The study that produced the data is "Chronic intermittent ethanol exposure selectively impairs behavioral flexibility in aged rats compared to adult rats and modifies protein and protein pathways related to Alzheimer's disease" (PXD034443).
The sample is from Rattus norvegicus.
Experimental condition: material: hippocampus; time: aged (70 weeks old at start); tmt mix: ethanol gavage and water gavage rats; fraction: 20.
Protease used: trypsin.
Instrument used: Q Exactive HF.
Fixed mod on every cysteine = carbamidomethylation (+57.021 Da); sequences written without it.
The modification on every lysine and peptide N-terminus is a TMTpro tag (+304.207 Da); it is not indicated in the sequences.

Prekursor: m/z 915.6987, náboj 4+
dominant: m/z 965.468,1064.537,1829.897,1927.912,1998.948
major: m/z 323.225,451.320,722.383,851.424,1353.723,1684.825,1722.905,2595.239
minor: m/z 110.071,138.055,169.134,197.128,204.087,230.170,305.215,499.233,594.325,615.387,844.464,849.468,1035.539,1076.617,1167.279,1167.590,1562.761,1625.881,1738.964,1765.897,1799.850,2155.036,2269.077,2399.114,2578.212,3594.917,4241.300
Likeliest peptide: MSAQENVPVMNGVAGADSEDYNPWADRK
Estimated probability: 0.99
Mods: only the fixed ones
Precursor mass error: +0.4 ppm
Organism: Rattus norvegicus
Order not shown by the fragments: M1-A3, P8-M10, G15-A16, S18-D20, Y21-N22, P23-R27
Peak annotations: b7 1064.54, y15 1998.95, b6 965.47, y14 1927.91, y1 451.32, b5 851.42, b4 722.38, y11 1684.83, y8 1353.72, y6 1076.62, b3 594.33, internal-VP-28 169.13, internal-VP 197.13, y12 1799.85, y17 2155.04, intact tag 305.22, y18 2269.08, y21-18 2578.21, b12 1562.76, internal-PVMNG 499.23